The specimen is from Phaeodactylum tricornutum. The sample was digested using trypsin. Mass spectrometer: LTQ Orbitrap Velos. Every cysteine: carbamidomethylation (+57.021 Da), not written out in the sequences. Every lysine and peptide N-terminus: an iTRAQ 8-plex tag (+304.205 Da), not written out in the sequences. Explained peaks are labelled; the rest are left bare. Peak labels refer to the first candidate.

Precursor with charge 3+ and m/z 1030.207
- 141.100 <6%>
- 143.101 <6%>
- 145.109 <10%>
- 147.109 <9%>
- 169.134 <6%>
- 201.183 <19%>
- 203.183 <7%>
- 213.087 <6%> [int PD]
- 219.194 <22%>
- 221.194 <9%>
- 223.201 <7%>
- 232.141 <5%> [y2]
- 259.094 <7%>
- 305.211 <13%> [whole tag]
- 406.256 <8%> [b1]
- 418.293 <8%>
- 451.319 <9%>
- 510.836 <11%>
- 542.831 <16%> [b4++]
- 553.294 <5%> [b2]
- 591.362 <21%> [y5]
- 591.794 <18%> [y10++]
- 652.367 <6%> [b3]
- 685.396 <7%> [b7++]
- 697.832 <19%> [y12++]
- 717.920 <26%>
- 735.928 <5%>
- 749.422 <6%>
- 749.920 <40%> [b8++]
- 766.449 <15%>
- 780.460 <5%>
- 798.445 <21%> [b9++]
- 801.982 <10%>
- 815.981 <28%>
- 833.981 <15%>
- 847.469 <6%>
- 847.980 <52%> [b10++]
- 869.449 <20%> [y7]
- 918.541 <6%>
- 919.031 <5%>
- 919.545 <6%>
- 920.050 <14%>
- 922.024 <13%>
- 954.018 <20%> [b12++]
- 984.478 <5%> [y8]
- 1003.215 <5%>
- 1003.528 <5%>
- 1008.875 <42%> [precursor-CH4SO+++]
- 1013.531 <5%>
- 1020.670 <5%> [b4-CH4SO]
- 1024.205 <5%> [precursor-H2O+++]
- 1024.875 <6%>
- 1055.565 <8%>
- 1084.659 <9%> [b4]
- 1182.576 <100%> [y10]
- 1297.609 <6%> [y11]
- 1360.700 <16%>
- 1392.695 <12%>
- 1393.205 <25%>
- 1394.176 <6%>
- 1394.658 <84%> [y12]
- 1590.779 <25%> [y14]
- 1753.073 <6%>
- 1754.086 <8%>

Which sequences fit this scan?
TM[+15.9949]VKPSTEPVPDPTDYDVLFGR - near certain, 99%

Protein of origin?
DUF6824 domain-containing protein (PTTT1_LOCUS39682, A0A8J9TA19), residues 342 to 363.

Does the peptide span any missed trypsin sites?
No, none.

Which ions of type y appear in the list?
y2, y5, y7, y8, y10, y11, y12 and y14.

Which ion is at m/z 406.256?
m/z 406.256 is labelled b1, which refers to the first residue (T), charge 1+.